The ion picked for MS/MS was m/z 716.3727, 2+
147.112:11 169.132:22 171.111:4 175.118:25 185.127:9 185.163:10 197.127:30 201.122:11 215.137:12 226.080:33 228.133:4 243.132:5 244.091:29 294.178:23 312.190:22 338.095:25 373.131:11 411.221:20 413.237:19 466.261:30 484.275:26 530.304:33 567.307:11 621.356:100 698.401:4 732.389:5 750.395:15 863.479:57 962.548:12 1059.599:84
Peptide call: ENEPVLEPITYK
Estimated confidence: 99%
Mods: none; Matched intensity: 74%; Cleavages seen: 8 of 11; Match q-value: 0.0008; Order not fixed by the main ion series: E1-N2, P8-I9, T10-Y11
Fragment annotation:
147.112 11 y1
169.132 22 int PV-28
171.111 4 unknown
175.118 25 unknown
185.127 9 unknown
185.163 10 unknown
197.127 30 int PV
201.122 11 unknown
215.137 12 int IT
226.080 33 b2-18
228.133 4 unknown
243.132 5 int LE
244.091 29 b2
294.178 23 int PIT-18
312.190 22 int PIT
338.095 25 unknown
373.131 11 b3
411.221 20 y3
413.237 19 unknown
466.261 30 unknown
484.275 26 unknown
530.304 33 y9^2
567.307 11 unknown
621.356 100 y5
698.401 4 unknown
732.389 5 y6-18
750.395 15 y6
863.479 57 y7
962.548 12 y8
1059.599 84 y9

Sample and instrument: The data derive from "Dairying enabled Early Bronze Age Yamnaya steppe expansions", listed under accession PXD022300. Recorded for this sample: organism: Homo sapiens; material: dental calculus (ancient). enzyme=trypsin. Instrument: Q Exactive HF.